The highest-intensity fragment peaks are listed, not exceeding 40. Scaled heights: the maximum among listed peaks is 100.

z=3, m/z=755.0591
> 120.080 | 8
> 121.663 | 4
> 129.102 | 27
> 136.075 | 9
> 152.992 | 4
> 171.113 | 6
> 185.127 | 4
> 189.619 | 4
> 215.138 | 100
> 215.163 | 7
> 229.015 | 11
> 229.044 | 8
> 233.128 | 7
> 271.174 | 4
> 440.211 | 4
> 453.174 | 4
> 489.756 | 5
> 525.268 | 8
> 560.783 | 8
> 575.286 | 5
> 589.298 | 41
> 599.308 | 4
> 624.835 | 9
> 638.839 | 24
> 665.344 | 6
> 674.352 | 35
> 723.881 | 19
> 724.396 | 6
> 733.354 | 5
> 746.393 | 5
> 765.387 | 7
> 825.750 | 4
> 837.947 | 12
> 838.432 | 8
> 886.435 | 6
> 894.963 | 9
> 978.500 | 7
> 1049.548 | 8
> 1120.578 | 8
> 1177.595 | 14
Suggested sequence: KAIEHADGGVAAGVAVLDNPYPV - near certain, 99%
PTMs: none; Precursor error: -4.0 ppm; Bond coverage: 11 of 22; Taxon: Homo sapiens; Measured neutral mass: 2262.155 Da; Order not shown by the fragments: K1-D7, G8-V10, L17-D18, P20-Y21, P22-V23
Ion assignments:
mz,ion
215.138,y2
589.298,y5
674.352,b15^2
638.839,b14^2
723.881,b16^2
1177.595,b13
837.947,b18^2
136.075,immonium Y
894.963,b19^2
1049.548,b11
525.268,b11^2
1120.578,b12
560.783,b12^2
978.500,b10
765.387,b7
171.113,int(VA)
665.344,b15-H2O^2
489.756,b10^2
453.174,int(EHAD)
185.127,int(AI)
440.211,int(LDNP)

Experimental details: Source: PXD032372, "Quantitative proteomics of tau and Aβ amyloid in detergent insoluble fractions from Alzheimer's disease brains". Source organism: Homo sapiens. Recorded for this sample: material: frontal cortex; clinical group: Alzheimer's disease. The proteins had been digested by Lys-N. Peptides were fragmented with HCD and the spectra were recorded on Orbitrap Eclipse.